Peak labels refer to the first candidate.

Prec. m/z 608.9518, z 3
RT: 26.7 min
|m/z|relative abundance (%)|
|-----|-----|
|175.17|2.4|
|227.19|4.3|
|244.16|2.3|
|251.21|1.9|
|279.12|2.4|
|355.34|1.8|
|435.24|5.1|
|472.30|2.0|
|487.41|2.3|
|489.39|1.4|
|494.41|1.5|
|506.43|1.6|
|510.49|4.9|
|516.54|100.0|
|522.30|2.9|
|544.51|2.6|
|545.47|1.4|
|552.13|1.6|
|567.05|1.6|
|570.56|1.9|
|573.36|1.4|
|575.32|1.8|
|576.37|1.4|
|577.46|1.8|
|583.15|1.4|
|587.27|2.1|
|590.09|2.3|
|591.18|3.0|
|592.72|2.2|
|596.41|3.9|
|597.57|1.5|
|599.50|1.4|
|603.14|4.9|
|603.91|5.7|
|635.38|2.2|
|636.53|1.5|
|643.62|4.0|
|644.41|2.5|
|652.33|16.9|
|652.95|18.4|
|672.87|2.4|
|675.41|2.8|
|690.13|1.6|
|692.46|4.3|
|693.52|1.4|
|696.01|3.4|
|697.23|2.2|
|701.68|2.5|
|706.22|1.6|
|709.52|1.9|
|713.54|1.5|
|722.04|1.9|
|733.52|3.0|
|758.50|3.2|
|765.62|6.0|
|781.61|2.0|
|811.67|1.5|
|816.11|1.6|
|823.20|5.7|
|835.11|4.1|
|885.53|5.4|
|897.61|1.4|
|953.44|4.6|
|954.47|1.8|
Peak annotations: y1 175.17, y11^2+ 603.91, y14^3+ 516.54, b2 279.12, b4 522.30, b7 733.52, b9 953.44, b11^2+ 587.27, y2-18 244.16, y5-17 635.38, y6-17 692.46, y5 or y12^2+ 652.33, y6-17 M+1 693.52, b9 M+1 954.47
ID: YDSRPGGYGYGYGR(me)SR (80%)

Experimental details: Origin (species): Mus musculus. The protein sample was treated with trypsin for digestion. Fragments were measured at unit resolution, so match them within 0.5 m/z.